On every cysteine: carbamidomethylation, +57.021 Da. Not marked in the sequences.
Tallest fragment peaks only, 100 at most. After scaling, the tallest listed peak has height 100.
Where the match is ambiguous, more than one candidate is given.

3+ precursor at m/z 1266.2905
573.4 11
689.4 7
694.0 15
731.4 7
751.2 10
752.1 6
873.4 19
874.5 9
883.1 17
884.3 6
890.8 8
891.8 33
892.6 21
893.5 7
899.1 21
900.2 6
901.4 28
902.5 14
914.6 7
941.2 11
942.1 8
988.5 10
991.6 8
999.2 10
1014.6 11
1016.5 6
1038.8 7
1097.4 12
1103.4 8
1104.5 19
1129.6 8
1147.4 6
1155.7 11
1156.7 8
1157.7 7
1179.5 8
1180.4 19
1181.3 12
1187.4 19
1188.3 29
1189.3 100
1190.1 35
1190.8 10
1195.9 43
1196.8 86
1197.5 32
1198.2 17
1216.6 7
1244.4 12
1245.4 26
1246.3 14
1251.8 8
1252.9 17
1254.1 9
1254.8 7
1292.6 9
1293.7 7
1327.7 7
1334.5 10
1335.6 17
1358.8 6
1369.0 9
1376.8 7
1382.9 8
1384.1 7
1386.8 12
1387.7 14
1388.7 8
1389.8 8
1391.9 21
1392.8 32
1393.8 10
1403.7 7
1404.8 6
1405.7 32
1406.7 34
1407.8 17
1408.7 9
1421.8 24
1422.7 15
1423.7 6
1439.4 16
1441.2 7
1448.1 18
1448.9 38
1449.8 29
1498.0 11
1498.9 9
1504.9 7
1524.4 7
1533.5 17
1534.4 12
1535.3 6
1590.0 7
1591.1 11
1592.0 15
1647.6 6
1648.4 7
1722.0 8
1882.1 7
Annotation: 573.4 [y5] | 694.0 [y13++] | 731.4 [b7] | 873.4 [y8] | 874.5 [y8 M+1] | 891.8 [y17++] | 901.4 [b9] | 902.5 [b9 M+1] | 941.2 [y18++] | 988.5 [y9] | 1014.6 [b10] | 1103.4 [y10] | 1104.5 [y21++] | 1129.6 [b11] | 1196.8 [y23++] | 1197.5 [b23-H2O++] | 1216.6 [y11] | 1252.9 [y24++] | 1292.6 [b12] | 1293.7 [b12 M+1] | 1334.5 [y25++] | 1386.8 [y13] | 1387.7 [b13-H2O] | 1405.7 [b13] | 1406.7 [b13 M+1] | 1448.9 [y27++]
Hits:
1. GVQAM[Oxidation]LDAVIDYLPSP[Oxidation]VDVPAINGILDDGKDTPAER (0.40)
2. GVQAM[Oxidation]LDAVIDYLPSPVDVP[Oxidation]AINGILDDGKDTPAER (0.30)
Too few site-determining ions to place the modification firmly.

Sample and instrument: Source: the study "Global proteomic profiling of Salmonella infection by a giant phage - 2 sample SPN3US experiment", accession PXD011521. The peptides come from proteins digested with trypsin. The data come from LTQ Orbitrap Velos. Fragments were measured at unit resolution, so match them within 0.5 m/z.